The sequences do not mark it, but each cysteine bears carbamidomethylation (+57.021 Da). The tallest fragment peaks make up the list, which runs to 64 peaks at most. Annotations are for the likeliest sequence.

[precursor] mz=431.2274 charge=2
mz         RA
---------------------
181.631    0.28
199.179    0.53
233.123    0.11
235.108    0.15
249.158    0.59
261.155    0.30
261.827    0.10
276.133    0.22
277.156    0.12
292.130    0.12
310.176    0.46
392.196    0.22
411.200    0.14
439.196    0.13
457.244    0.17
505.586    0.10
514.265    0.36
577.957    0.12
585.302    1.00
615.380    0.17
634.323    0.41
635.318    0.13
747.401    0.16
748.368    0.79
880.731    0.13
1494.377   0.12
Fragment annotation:
- y2+ +YK, 310.176
- y3+ +F, 457.244
- y4+ +G, 514.265
- y5+ +A, 585.302
- y6+ +Y, 748.368
- b2+ +IY, 277.156
- a2+, 249.158
- YA internal, 235.108
- AGF internal, 276.133
- YAG internal, 292.130
- YAGF internal, 439.196
Best match: IYAGFYK, 99%
PTMs: none; Elemental formula: C44H60N8O10; Calculated mass: 860.4432 Da; Precursor error: -3.5 ppm; Cleavages seen: 5 of 6; Neutral mass: 860.440 Da

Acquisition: Sample source (organism): Saccharomyces cerevisiae. Experimental condition: strain: BY4741; material: isolated vacuoles; genotype: vps35 deletion; time: stationary phase. The protein sample was treated with trypsin for digestion. The mass spectrometer used was Orbitrap Eclipse, with HCD as the fragmentation method.